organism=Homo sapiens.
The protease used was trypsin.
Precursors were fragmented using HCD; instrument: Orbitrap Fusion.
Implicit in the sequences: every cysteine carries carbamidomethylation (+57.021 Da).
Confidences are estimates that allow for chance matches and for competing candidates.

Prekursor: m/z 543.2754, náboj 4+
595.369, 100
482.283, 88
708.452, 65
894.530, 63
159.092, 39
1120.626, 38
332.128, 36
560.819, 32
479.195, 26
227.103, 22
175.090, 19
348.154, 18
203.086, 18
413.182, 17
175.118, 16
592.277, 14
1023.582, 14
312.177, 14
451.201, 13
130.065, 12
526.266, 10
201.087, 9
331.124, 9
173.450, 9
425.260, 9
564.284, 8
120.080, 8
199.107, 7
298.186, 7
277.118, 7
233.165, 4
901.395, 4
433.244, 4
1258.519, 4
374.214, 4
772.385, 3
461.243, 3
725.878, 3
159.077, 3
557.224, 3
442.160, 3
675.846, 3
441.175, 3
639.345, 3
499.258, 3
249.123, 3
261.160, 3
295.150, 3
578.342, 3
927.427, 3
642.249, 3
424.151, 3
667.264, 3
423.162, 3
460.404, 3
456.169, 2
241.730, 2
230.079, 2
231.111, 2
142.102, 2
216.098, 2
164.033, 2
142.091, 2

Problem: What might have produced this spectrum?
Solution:
1) MAEFLQTGGDPEWLLGLHR (prob. 0.99)

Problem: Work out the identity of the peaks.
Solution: 595.369: y5+, 482.283: y4+, 708.452: y6+, 894.530: y7+, 159.092: imm. W, 1120.626: y9+, 332.128: b3+, 560.819: y9++, 479.195: b4+, 227.103: PE internal, 175.090: a2+, 348.154: AEF internal, 203.086: b2+, 413.182: PEW internal, 175.118: y1+, 592.277: b5+, 1023.582: y8+, 312.177: y2+, 451.201: a4+, 526.266: PEWL internal, 201.087: AE internal, 331.124: TGGD internal, 425.260: y3+, 564.284: a5+, 120.080: imm. F, 199.107: PE-CO internal, 298.186: y5++, 277.118: EF internal, 233.165: FL-CO internal, 374.214: y9+++, 725.878: y13++, 159.077: TG internal, 249.123: EF-CO internal, 261.160: FL internal, 295.150: y2-NH3+, 578.342: y5-NH3+, 230.079: GGD internal, 216.098: TGG internal

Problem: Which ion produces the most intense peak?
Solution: At m/z 595.369: y5+, corresponding to the last 5 residues (LGLHR), charge 1+.